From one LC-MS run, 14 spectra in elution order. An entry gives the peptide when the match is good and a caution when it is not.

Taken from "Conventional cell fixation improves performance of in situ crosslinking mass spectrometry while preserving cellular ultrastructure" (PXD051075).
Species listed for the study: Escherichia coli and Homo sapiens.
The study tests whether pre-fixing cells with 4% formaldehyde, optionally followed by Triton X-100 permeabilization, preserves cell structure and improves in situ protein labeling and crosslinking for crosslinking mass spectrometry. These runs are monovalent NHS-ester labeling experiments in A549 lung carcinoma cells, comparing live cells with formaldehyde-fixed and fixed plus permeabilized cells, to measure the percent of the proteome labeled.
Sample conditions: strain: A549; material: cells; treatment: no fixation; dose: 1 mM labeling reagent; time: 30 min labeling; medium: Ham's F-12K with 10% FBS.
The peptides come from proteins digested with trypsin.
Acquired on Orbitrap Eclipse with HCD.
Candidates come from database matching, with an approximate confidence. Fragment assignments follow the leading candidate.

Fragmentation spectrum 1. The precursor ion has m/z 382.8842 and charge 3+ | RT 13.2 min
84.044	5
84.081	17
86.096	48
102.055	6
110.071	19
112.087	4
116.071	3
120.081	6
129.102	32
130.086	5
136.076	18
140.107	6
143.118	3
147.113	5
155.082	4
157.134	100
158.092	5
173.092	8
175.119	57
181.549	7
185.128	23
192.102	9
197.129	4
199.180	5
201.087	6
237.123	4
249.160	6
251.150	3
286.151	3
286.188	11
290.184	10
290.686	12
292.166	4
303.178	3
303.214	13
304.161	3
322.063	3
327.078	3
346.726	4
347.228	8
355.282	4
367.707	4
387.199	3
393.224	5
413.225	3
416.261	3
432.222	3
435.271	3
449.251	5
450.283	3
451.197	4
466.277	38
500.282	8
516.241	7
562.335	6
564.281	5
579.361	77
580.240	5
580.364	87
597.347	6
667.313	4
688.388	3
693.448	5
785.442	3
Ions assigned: -
Leading candidate: no reliable match

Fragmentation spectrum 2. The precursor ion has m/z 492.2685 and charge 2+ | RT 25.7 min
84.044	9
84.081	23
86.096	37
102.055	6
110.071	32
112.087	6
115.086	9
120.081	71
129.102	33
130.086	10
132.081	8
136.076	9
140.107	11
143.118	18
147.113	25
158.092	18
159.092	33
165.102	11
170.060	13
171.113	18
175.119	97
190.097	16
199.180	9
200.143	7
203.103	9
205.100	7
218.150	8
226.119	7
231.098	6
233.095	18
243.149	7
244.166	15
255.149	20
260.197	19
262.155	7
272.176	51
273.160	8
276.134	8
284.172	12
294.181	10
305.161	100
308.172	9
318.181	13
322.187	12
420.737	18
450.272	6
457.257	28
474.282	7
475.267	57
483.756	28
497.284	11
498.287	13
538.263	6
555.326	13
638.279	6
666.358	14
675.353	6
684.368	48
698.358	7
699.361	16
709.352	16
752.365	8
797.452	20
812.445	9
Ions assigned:
mz,ion
84.044,imm E-H2O
84.081,imm K-NH3
86.096,imm L/I
102.055,imm E
110.071,imm H
129.102,y1-H2O
130.086,y1-NH3
147.113,y1
159.092,imm W
272.176,a2
284.172,y2
483.756,prec-NH3++
538.263,internal ESK(+56.03)H
555.326,y4
666.358,y5-H2O
684.368,y5
797.452,y6
Leading candidate: WIESK(+56.03)HK, 75% or none of these, 25%

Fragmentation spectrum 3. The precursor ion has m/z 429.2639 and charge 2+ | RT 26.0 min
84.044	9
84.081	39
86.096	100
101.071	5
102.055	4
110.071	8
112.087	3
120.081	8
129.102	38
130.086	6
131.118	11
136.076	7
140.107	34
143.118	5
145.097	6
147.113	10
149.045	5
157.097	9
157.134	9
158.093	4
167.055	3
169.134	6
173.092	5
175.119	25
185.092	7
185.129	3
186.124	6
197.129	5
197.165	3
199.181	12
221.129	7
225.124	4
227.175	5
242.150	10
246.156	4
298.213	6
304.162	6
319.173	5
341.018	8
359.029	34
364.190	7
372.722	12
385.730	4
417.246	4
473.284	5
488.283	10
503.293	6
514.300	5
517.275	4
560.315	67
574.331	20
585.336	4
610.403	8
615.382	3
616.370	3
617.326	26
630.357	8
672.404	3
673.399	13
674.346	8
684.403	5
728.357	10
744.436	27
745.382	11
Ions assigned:
mz,ion
86.096,imm L/I
112.087,imm R-NH3
158.093,y1-NH3
175.119,y1
298.213,b2
319.173,y3
372.722,y6++
503.293,y4
560.315,y5
744.436,y6
Leading candidate: IK(+56.03)GK(+56.03)SGR, 90%

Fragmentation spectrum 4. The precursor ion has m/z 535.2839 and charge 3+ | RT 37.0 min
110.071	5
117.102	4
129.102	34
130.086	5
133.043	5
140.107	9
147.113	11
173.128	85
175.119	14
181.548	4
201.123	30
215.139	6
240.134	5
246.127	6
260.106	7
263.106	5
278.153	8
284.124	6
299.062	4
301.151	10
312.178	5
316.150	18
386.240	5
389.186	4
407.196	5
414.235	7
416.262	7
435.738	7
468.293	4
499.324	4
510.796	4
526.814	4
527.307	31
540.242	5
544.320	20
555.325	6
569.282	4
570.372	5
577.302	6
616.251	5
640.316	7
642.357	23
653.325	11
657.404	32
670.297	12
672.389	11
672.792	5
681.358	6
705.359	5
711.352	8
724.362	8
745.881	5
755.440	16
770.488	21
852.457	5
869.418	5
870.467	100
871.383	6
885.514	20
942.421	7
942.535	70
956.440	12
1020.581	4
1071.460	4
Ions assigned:
mz,ion
129.102,y1-H2O
130.086,y1-NH3
147.113,y1
215.139,a2
278.153,y2
389.186,y3-H2O
407.196,y3
577.302,y5
681.358,y11++
705.359,y6
745.881,y12++
Leading candidate: IEKEQSK(+56.03)QAVEMK, 20% or IEK(+56.03)EQSKQAVEMK, 15% or none of these, 65%
The doubt is over which residue is modified.

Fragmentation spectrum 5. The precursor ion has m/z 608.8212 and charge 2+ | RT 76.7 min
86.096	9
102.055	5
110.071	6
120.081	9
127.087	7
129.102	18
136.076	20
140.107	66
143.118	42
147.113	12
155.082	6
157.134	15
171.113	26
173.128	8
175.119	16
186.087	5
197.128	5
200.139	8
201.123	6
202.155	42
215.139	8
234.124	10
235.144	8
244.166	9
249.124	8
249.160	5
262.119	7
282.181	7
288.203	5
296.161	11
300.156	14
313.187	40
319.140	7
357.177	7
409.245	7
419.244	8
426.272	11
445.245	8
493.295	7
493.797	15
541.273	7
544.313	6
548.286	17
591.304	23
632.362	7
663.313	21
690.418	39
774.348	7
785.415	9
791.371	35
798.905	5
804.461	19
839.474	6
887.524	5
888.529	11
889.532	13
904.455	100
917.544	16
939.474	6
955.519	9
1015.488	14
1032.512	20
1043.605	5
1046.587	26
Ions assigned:
mz,ion
86.096,imm L/I
102.055,imm E
157.134,a1
175.119,y1
288.203,y2
296.161,b2-NH3
313.187,b2
357.177,internal LQD
409.245,b3-NH3
419.244,y3
426.272,b3
548.286,y4
663.313,y5
774.348,y6-NH3
791.371,y6
904.455,y7
1015.488,y8-NH3
1032.512,y8
Leading candidate: K(+56.03)QLQDEMLR, 85% or none of these, 15%

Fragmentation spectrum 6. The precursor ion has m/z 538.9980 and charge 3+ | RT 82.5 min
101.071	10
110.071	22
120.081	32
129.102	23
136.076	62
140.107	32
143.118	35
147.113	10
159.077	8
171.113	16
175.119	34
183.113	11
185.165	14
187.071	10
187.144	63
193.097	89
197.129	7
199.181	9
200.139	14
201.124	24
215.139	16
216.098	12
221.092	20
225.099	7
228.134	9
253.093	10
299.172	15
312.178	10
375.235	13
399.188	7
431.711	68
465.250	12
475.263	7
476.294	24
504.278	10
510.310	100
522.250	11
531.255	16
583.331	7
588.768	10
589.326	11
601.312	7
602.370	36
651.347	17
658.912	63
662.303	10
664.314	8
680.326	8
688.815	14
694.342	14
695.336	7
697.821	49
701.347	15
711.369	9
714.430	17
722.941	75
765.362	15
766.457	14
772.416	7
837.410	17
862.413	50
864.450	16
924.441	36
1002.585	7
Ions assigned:
mz,ion
101.071,imm Q
143.118,a2
171.113,b2
175.119,y1
299.172,b3
510.310,y9++
602.370,y10++
658.912,y11++
714.430,y12-NH3++
722.941,y12++
766.457,y7
1002.585,y9-NH3
Leading candidate: AVQLK(+56.03)PRPPQGLVR, 40% or none of these, 60%

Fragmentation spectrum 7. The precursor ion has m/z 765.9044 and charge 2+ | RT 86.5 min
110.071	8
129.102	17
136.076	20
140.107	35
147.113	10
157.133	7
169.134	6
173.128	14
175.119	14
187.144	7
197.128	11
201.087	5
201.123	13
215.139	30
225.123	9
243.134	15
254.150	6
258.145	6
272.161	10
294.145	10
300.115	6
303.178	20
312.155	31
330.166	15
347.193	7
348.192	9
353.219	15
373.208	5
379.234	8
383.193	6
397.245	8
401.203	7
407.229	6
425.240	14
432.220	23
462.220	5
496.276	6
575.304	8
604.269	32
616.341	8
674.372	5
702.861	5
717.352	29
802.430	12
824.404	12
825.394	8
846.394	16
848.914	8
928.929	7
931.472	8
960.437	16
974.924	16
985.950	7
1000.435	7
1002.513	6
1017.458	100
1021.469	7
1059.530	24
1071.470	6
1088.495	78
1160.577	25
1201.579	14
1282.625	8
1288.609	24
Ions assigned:
mz,ion
129.102,y1-H2O
147.113,y1
201.123,y2-NH3
330.166,y3-NH3
347.193,y3
353.219,b3-H2O
373.208,y7++
462.220,y4
575.304,y5
674.372,y6
802.430,y8
931.472,y9
1002.513,y10
1059.530,y11
1160.577,y12
Leading candidate: VSK(+56.03)TGAEGAVLDEAK, 80% or none of these, 20%

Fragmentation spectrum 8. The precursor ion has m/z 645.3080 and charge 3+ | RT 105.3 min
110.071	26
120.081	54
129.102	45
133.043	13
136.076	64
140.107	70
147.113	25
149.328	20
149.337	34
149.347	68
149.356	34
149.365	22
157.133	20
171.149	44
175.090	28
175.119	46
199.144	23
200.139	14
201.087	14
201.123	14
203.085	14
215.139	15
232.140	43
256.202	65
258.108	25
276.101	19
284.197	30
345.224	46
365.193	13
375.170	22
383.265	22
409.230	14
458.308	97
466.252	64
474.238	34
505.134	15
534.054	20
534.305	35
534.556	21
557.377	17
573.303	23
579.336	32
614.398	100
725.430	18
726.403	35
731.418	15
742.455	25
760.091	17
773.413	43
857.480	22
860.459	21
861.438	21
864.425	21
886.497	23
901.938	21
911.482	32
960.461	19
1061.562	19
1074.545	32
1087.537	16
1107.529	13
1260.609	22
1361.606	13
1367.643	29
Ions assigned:
mz,ion
133.043,imm C(cam)
171.149,a2
175.119,y1
199.144,b2
232.140,y2
276.101,internal SGM
284.197,internal LLG
345.224,y3
375.170,internal VSGM
383.265,internal GVLL
458.308,y4
474.238,b5
505.134,internal NC(+57.02)N(+0.98)D
557.377,y5
573.303,b6
614.398,y6
725.430,y7-NH3
742.455,y7
857.480,y8
1087.537,y10
1361.606,y12
Leading candidate: VVSGMVNC(+57.02)N(+0.98)DDQGVLLGR, 90% or VVSGMVN(+0.98)C(+57.02)NDDQGVLLGR, 5%
The doubt is over which residue is modified.

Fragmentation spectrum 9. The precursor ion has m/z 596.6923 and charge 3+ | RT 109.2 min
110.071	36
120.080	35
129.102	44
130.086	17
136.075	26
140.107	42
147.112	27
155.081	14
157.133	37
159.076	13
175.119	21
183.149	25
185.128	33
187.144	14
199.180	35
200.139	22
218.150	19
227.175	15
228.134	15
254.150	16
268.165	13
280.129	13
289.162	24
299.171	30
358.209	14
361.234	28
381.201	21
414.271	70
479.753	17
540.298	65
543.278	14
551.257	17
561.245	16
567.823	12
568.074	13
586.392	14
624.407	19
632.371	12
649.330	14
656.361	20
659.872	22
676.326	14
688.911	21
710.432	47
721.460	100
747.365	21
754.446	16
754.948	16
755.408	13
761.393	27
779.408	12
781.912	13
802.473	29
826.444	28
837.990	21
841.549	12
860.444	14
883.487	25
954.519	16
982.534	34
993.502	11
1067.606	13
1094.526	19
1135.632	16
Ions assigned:
mz,ion
129.102,y1-H2O
130.086,y1-NH3
147.112,y1
157.133,a2
185.128,b2
200.139,y2-H2O
218.150,y2
268.165,internal PVA
299.171,b3
361.234,y7++
414.271,y4
543.278,internal KDK(+56.03)D
624.407,y6
632.371,y11++
688.911,y12++
721.460,y7
802.473,y14++
837.990,y15++
1067.606,b9
1135.632,y10
Leading candidate: IANILKDK(+56.03)DPPIPVAK, 80% or none of these, 20%

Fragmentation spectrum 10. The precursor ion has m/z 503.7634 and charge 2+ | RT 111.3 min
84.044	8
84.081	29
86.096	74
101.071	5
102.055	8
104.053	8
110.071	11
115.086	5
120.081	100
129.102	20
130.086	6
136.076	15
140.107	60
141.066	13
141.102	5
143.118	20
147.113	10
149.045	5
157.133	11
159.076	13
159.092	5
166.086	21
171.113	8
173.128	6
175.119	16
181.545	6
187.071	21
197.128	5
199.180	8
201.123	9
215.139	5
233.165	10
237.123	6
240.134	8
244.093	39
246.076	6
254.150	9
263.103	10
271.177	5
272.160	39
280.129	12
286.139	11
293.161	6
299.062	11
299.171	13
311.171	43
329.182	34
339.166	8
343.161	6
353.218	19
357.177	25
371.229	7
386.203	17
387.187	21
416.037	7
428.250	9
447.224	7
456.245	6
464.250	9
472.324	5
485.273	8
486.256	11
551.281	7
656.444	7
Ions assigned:
mz,ion
86.096,imm L/I
120.081,imm F
159.076,a2
166.086,y1
187.071,b2
244.093,b3
263.103,y2-NH3
280.129,y2
286.139,internal DGI
329.182,a4
339.166,b4-H2O
353.218,internal VSK(+56.03)-H2O
357.177,b4
371.229,internal VSK(+56.03)
386.203,internal SK(+56.03)N
428.250,a5
447.224,y3-NH3
456.245,b5
464.250,y3
485.273,internal VSK(+56.03)N
551.281,y4
Leading candidate: ADGIVSK(+56.03)NF, 90%

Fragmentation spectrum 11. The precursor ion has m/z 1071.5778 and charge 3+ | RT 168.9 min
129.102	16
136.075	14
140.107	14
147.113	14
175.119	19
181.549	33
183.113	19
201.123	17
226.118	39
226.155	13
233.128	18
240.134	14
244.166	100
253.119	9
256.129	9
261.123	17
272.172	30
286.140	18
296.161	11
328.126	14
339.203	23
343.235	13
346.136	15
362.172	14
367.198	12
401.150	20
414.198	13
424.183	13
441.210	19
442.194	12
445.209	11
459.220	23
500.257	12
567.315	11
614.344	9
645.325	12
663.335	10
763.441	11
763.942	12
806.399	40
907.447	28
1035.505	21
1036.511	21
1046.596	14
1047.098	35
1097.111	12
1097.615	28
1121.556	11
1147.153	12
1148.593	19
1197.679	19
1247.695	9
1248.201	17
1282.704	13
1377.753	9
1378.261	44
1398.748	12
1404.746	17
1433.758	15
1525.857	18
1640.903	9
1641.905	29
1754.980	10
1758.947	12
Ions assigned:
mz,ion
129.102,y1-H2O
136.075,imm Y
147.113,y1
183.113,b2-H2O
201.123,b2
226.155,y2-H2O
240.134,b3-H2O
244.166,y2
339.203,internal PQI
343.235,y3
346.136,internal SGSN
362.172,internal PYT
441.210,b5-H2O
442.194,b5-NH3
459.220,b5
663.335,internal PYTTVT
763.942,y12++
1046.596,y17++
1097.111,y18++
1097.615,y18++ 13C
1121.556,b11
1247.695,y21++
1248.201,y21++ 13C
1377.753,y23++
1640.903,y13
Leading candidate: LSGSNPYTTVTPQIINSKWEK(+57.02)VQQLVPK, 20% or LSGSNPYTTVTPQIINSK(+57.02)WEKVQQLVPK, 15% or none of these, 65%
The doubt is over which residue is modified.

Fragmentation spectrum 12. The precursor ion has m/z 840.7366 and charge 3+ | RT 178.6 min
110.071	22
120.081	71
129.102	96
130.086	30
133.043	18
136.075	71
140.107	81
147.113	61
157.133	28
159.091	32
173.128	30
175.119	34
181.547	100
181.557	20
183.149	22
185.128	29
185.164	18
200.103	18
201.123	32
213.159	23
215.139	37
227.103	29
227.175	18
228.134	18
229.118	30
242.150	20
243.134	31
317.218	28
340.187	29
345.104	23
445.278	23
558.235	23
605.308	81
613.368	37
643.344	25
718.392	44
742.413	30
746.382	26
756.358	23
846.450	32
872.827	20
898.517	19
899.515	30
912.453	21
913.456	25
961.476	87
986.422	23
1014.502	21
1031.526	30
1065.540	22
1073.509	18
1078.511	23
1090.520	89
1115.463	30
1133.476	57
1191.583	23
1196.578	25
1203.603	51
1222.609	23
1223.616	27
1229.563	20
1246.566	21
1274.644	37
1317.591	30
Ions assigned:
mz,ion
129.102,y1-H2O
130.086,y1-NH3
133.043,imm C(cam)
147.113,y1
159.091,imm W
317.218,y3
445.278,y4
605.308,y5
718.392,y6
846.450,y7
961.476,y8
986.422,b9-H2O
1090.520,y9
1115.463,b10-H2O
1133.476,b10
1203.603,y10
1246.566,b11
1274.644,y11
1317.591,b12
Leading candidate: WN(+0.98)TDNTLGTEIAIEDQIC(+57.02)QGLK, 50% or WNTDN(+0.98)TLGTEIAIEDQIC(+57.02)QGLK, 40%
The doubt is over which residue is modified.

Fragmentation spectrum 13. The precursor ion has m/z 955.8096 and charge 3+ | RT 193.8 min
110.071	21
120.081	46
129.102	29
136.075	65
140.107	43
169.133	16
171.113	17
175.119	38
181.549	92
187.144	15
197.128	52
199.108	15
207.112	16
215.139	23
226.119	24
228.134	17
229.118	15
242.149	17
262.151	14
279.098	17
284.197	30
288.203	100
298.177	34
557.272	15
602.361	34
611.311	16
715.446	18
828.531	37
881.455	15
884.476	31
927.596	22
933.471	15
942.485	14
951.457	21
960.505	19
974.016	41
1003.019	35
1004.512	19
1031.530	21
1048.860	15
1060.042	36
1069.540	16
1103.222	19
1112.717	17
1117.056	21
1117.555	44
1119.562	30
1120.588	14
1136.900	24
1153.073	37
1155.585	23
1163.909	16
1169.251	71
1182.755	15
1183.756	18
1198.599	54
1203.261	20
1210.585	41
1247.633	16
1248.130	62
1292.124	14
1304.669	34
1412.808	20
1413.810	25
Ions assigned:
mz,ion
120.081,imm F
136.075,imm Y
171.113,b2
175.119,y1
284.197,b3
602.361,y5
715.446,y6
828.531,y7
927.596,y8
1117.056,y20++
1117.555,y20++ 13C
1182.755,y10
1183.756,y10 13C
1412.808,y12
1413.810,y12 13C
Leading candidate: LGIYDADGDGDFDVDDAK(+56.03)VLLGLKER, 40% or none of these, 60%

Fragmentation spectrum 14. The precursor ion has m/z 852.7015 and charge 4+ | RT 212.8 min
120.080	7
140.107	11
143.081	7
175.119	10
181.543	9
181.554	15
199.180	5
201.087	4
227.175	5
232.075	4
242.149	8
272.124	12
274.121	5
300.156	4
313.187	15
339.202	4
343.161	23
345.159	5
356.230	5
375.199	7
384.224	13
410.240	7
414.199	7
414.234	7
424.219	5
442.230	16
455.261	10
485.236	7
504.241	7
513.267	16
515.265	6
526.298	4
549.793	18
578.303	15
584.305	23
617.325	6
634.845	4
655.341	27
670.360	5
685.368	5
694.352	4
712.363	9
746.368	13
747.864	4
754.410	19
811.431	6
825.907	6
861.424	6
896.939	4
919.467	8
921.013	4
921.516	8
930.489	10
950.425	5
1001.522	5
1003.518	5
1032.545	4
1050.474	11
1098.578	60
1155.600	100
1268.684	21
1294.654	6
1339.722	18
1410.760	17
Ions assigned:
mz,ion
143.081,b2
175.119,y1
201.087,internal AE
242.149,internal AVA
272.124,b3
274.121,internal MAA
300.156,internal EAV
313.187,internal AVAA
339.202,internal AIGP
343.161,b4
345.159,internal MAAA
375.199,y3
410.240,internal GPAK(+56.03)
414.234,a5
424.219,b5-H2O
442.230,b5
504.241,y4
513.267,b6
549.793,y9++
578.303,y10++
584.305,b7
617.325,y5
634.845,y11++
655.341,b8
670.360,y12++
746.368,y6
754.410,b9
811.431,b10
930.489,y7
1001.522,y8
1098.578,y9
1155.600,y10
1268.684,y11
1339.722,y12
1410.760,y13
Leading candidate: AAEAVAAAVGTGATTAAVMAAAGIAAIGPAK(+56.03)ELEAER, 90%